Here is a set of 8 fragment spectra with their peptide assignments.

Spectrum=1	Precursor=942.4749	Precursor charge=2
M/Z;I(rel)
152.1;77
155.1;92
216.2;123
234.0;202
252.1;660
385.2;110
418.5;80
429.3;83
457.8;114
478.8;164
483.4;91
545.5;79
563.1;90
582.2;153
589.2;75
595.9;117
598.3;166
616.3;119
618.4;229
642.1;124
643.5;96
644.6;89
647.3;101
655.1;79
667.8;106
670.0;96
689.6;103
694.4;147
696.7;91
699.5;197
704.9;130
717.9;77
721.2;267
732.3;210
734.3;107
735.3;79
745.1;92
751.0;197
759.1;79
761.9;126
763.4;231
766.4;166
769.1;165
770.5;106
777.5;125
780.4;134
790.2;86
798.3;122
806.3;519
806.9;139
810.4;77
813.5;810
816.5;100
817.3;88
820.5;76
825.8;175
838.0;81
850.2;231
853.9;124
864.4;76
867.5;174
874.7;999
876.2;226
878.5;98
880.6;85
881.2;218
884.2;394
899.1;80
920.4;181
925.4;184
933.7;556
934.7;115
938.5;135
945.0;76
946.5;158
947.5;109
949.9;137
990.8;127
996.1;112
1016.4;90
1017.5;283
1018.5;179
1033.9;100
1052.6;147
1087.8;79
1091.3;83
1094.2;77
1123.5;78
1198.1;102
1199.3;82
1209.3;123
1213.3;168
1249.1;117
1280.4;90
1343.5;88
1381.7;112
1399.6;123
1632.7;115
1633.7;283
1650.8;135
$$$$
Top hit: K(+8.01)PPTANNSQAPSTNSEPK(+8.01) (0.99)
Explained intensity: 36%; Source protein: Serine/threonine-protein kinase tousled-like 1 (TLK1, Q9UKI8); Order taken from the database: T4-A5, N6-Q9, S12-T13, N14-E16
Fragment annotation:
- 874.7: y17^2
- 252.1: y2
- 933.7: precursor-H2O^2
- 1017.5: b10
- 1633.7: y16-NH3
- 850.2: y8-NH3
- 234.0: b2
- 920.4: y9-H2O
- 1018.5: b10 M+1
- 825.8: y16^2
- 867.5: y8
- 946.5: b9
- 582.2: y5
- 1650.8: y16
- 938.5: y9
- 777.5: y15^2
- 216.2: b2-H2O
- 1399.6: b14-NH3
- 1632.7: b16
- 1381.7: y13
- 947.5: b9 M+1
- 770.5: y7
- 155.1: y1
- 790.2: a8
- 717.9: y14-H2O^2
- 589.2: a6

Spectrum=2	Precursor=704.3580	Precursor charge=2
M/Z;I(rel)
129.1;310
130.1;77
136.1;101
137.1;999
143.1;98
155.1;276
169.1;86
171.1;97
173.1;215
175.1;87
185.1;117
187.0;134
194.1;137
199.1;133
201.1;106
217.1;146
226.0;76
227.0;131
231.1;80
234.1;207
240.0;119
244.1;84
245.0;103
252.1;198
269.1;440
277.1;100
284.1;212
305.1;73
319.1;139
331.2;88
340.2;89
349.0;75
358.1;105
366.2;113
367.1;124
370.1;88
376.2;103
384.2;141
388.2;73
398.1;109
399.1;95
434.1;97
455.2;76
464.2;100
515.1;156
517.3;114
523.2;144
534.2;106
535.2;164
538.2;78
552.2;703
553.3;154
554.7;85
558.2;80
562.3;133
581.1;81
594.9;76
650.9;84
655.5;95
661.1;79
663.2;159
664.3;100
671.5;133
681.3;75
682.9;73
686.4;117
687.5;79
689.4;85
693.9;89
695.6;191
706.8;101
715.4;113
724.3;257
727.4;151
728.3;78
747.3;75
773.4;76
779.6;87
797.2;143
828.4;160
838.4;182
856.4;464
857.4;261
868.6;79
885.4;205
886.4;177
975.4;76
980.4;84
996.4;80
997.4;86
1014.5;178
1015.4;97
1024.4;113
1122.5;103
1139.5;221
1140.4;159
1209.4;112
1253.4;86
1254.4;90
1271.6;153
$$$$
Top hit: K(+8.01)GTVEGFEPADNK(+8.01) (0.99)
Explained intensity: 49%; Source protein: Signal recognition particle 14 kDa protein (SRP14, P37108); Order taken from the database: T3-V4
Fragment annotation:
- 137.1: y1-H2O
- 552.2: y5
- 856.4: b8
- 269.1: y2
- 155.1: y1
- 857.4: b8 M+1
- 1139.5: b11
- 885.4: y8
- 252.1: y2-NH3
- 695.6: precursor-H2O^2
- 838.4: b8-H2O
- 1014.5: y9
- 535.2: y5-NH3
- 828.4: y7
- 663.2: y6-H2O
- 1140.4: b11 M+1
- 553.3: y5 M+1
- 1271.6: y12
- 727.4: b7
- 523.2: b5
- 384.2: y3
- 194.1: b2
- 562.3: b6-H2O
- 367.1: y3-NH3
- 366.2: a4
- 1024.4: b10
- 376.2: b4-H2O
- 1122.5: b11-NH3
- 277.1: b3-H2O
- 1015.4: y9 M+1
- 997.4: y9-NH3
- 728.3: b7 M+1
- 455.2: y4
- 681.3: y6

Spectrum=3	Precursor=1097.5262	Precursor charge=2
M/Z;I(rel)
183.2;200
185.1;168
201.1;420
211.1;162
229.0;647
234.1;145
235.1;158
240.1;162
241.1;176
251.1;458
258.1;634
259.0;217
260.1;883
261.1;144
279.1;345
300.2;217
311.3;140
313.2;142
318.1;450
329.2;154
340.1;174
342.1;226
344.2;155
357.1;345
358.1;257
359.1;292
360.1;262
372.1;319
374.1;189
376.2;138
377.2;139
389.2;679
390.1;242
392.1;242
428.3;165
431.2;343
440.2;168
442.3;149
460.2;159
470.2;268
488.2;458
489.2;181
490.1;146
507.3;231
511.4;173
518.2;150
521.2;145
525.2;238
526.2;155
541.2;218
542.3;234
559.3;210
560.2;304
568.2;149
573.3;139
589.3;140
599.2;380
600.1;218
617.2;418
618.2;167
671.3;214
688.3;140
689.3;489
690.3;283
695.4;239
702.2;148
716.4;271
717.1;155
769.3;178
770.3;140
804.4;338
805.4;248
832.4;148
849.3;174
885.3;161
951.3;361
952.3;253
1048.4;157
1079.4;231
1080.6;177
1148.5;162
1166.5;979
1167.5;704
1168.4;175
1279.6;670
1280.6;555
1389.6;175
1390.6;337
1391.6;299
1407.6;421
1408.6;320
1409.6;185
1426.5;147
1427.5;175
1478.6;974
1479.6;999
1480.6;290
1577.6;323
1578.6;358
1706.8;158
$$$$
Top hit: EVMQEVAQLSQFDEELYK(+8.01) (0.99)
Explained intensity: 56%; Source protein: Serine--tRNA ligase, cytoplasmic (SARS1, P49591); Order taken from the database: E1-V2, Y17-K18
Fragment annotation:
- 1479.6: y12 M+1
- 1166.5: y9
- 1478.6: y12
- 1167.5: y9 M+1
- 1279.6: y10
- 229.0: b2
- 1280.6: y10 M+1
- 689.3: y5
- 488.2: b4
- 318.1: y2
- 1407.6: y11
- 201.1: a2
- 617.2: b5
- 599.2: b5-H2O
- 951.3: y7
- 1578.6: y13 M+1
- 431.2: y3
- 804.4: y6
- 1390.6: b12
- 1577.6: y13
- 1408.6: y11 M+1
- 560.2: y4
- 1391.6: b12 M+1
- 690.3: y5 M+1
- 716.4: b6
- 470.2: b4-H2O
- 360.1: b3
- 952.3: y7 M+1
- 542.3: y4-H2O
- 1079.4: y8
- 342.1: b3-H2O
- 300.2: y2-H2O
- 671.3: y5-H2O
- 489.2: b4 M+1
- 769.3: b7-H2O
- 1080.6: y8 M+1
- 1389.6: y11-H2O
- 618.2: b5 M+1
- 1148.5: y9-H2O
- 211.1: b2-H2O
- 460.2: a4
- 1706.8: y14
- 589.3: a5
- 688.3: a6

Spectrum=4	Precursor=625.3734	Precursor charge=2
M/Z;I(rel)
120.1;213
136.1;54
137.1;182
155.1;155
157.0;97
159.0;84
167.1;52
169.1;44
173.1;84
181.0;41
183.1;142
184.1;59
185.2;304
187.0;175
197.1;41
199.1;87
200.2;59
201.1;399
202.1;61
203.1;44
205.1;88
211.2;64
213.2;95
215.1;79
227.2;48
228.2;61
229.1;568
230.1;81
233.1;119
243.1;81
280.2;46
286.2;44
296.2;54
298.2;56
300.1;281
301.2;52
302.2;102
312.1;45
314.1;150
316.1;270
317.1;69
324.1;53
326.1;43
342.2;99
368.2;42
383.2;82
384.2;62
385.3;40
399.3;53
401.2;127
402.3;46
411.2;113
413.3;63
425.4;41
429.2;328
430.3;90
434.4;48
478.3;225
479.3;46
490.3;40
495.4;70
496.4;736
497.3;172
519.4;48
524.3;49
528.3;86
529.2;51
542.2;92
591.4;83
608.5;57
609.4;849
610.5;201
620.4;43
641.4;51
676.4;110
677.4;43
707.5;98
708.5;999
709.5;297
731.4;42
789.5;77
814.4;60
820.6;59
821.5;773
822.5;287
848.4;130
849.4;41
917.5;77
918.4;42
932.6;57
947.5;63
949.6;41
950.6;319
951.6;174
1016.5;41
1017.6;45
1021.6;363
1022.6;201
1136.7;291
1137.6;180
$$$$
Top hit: IDAELVLPTIR(+10.01) (0.99)
Explained intensity: 64%; Source protein: DNA topoisomerase 3-beta-1 (TOP3B, O95985); Order taken from the database: none
Fragment annotation:
- 708.5: y6
- 609.4: y5
- 821.5: y7
- 496.4: y4
- 229.1: b2
- 201.1: a2
- 1021.6: y9
- 429.2: b4
- 950.6: y8
- 185.2: y1
- 709.5: y6 M+1
- 1136.7: y10
- 822.5: y7 M+1
- 300.1: b3
- 478.3: y4-H2O
- 1022.6: y9 M+1
- 610.5: y5 M+1
- 1137.6: y10 M+1
- 951.6: y8 M+1
- 497.3: y4 M+1
- 401.2: a4
- 411.2: b4-H2O
- 542.2: b5
- 430.3: b4 M+1
- 591.4: y5-H2O
- 211.2: b2-H2O
- 932.6: y8-H2O
- 298.2: y2
- 399.3: y3
- 167.1: y1-H2O
- 641.4: b6
- 524.3: b5-H2O
- 280.2: y2-H2O

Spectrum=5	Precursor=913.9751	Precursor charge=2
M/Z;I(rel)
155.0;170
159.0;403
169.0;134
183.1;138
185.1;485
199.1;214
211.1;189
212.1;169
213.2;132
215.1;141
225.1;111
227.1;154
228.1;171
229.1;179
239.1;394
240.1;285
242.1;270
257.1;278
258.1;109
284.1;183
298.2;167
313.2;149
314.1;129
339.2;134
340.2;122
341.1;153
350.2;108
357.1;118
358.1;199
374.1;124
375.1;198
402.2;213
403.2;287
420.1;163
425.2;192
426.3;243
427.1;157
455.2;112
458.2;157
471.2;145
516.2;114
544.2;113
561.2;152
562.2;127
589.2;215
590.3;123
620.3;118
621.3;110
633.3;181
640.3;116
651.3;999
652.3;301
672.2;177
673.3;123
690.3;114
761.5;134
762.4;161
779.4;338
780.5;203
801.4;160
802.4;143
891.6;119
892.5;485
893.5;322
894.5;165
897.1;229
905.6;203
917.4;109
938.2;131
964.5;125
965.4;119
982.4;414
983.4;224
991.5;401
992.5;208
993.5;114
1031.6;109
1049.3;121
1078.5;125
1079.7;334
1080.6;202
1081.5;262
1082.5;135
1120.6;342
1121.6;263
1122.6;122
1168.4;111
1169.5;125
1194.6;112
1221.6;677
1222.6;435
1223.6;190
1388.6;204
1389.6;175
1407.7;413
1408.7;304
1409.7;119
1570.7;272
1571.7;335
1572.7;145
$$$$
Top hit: QQYWTEVLQPLQQR(+10.01) (0.98)
Explained intensity: 45%; Source protein: Exportin-4 (XPO4, Q9C0E2); Order taken from the database: P10-Q12
Fragment annotation:
- 651.3: y5
- 1221.6: y10
- 185.1: y1
- 892.5: y7
- 1222.6: y10 M+1
- 1407.7: y11
- 159.0: Imm-W
- 991.5: y8
- 239.1: b2-H2O
- 1120.6: y9
- 779.4: y6
- 893.5: y7 M+1
- 1408.7: y11 M+1
- 652.3: y5 M+1
- 403.2: b3-NH3
- 257.1: b2
- 1570.7: y12
- 1121.6: y9 M+1
- 589.2: b4-NH3
- 402.2: b3-H2O
- 992.5: y8 M+1
- 780.5: y6 M+1
- 633.3: y5-H2O
- 229.1: a2
- 420.1: b3
- 762.4: y6-NH3
- 313.2: y2
- 690.3: b5-NH3
- 917.4: b7-H2O

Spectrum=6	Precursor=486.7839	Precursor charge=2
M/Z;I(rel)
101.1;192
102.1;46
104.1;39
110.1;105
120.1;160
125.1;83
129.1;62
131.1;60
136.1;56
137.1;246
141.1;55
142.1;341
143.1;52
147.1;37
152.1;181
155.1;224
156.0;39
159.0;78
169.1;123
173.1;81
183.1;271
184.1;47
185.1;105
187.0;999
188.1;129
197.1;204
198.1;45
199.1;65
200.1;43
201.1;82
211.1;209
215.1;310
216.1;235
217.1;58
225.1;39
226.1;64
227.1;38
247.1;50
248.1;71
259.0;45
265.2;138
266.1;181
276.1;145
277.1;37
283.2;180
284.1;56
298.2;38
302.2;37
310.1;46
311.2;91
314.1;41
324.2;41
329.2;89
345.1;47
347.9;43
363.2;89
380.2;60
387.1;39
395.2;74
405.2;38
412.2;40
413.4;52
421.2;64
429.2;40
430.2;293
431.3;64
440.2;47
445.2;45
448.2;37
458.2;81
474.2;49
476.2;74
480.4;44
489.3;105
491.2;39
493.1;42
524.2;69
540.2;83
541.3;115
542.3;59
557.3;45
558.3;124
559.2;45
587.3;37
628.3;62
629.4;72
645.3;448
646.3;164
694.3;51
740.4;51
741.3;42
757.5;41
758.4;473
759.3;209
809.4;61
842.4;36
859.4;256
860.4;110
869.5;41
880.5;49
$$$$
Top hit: LTLSQFQK(+8.01) (0.99)
Explained intensity: 48%; Source protein: Nuclear pore complex protein Nup93 (NUP93, Q8N1F7); Order taken from the database: none
Fragment annotation:
- 187.0: a2
- 758.4: y6
- 645.3: y5
- 215.1: b2
- 430.2: y3
- 859.4: y7
- 137.1: y1-H2O
- 155.1: y1
- 759.3: y6 M+1
- 197.1: b2-H2O
- 266.1: y2-NH3
- 283.2: y2
- 646.3: y5 M+1
- 120.1: Imm-F
- 265.2: y2-H2O
- 558.3: y4
- 541.3: y4-NH3
- 860.4: y7 M+1
- 431.3: y3 M+1
- 628.3: y5-NH3
- 740.4: y6-H2O
- 310.1: b3-H2O
- 559.2: y4 M+1
- 412.2: y3-H2O
- 842.4: y7-NH3

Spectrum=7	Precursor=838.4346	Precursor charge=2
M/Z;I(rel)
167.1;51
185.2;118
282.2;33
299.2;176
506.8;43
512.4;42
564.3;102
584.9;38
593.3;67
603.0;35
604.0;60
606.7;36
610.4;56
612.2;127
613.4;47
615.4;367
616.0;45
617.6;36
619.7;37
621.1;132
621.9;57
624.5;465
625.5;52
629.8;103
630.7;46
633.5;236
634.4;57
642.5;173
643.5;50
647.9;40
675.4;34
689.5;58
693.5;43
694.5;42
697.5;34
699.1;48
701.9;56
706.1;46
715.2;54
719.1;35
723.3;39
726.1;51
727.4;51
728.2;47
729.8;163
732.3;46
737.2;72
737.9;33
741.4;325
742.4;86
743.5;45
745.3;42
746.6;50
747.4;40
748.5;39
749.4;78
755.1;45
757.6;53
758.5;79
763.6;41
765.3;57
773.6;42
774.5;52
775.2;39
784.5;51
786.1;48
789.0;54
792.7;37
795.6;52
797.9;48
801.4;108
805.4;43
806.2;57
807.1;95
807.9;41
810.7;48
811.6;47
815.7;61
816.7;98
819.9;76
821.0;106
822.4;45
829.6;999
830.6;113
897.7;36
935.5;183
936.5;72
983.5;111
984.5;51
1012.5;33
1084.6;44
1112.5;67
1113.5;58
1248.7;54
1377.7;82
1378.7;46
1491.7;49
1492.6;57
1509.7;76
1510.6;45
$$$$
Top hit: R(+10.01)LASTSDIEEK(+8.01)ENR(+10.01) (0.99)
Explained intensity: 35%; Source protein: Protein phosphatase 1 regulatory subunit 12A (PPP1R12A, O14974); Order taken from the database: L2-D7
Fragment annotation:
- 829.6: precursor-H2O^2
- 741.4: b7
- 935.5: y7
- 299.2: y2
- 185.2: y1
- 983.5: b9
- 564.3: y4
- 742.4: b7 M+1
- 1377.7: b12
- 1509.7: y13
- 936.5: y7 M+1
- 1112.5: b10
- 1113.5: b10 M+1
- 1248.7: b11
- 984.5: b9 M+1
- 167.1: y1-H2O
- 822.4: y6
- 1510.6: y13 M+1
- 693.5: y5
- 805.4: y6-NH3
- 723.3: b7-H2O
- 675.4: y5-H2O
- 282.2: y2-NH3

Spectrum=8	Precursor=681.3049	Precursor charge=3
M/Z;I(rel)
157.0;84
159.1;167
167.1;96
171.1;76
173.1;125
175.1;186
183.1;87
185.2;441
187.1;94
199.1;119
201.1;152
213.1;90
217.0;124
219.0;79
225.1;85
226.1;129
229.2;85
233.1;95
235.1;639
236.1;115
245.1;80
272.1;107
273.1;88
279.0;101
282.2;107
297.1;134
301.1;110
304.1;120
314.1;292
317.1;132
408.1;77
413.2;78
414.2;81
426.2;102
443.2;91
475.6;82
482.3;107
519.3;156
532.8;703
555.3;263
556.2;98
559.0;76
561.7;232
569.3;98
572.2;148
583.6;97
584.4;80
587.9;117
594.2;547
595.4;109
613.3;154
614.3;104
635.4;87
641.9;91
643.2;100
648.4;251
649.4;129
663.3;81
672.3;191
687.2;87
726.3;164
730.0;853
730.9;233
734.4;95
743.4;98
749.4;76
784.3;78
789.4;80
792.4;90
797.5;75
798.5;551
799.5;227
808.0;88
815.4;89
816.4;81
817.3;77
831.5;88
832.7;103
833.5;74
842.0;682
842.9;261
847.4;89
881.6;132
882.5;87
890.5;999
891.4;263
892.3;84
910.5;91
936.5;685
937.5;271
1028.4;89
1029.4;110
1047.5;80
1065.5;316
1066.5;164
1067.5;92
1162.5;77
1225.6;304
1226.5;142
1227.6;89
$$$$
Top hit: DFPSHYEEALR(+10.01)DEEER(+10.01) (0.99)
Explained intensity: 40%; Source protein: Melanoma-associated antigen B1 (MAGEB1, P43366); Order taken from the database: D1-F2, A9-R11
Fragment annotation:
- 890.5: y14^2
- 730.0: y11^2
- 532.8: y12^3
- 842.0: y13^2
- 235.1: a2
- 798.5: y12^2
- 594.2: y14^3
- 185.2: y1
- 314.1: y2
- 648.4: y10^2
- 519.3: y8^2
- 572.2: y4
- 297.1: y2-NH3
- 426.2: y3-NH3
- 443.2: y3
- 687.2: y5
- 245.1: b2-H2O
- 789.4: y12-H2O^2

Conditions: The biological source of the sample is Homo sapiens. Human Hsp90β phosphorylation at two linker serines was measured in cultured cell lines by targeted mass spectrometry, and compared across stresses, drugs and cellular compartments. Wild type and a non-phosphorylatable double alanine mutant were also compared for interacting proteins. Instrument of acquisition: Orbitrap Fusion. Low-resolution MS/MS; allow 0.5 m/z on fragment masses.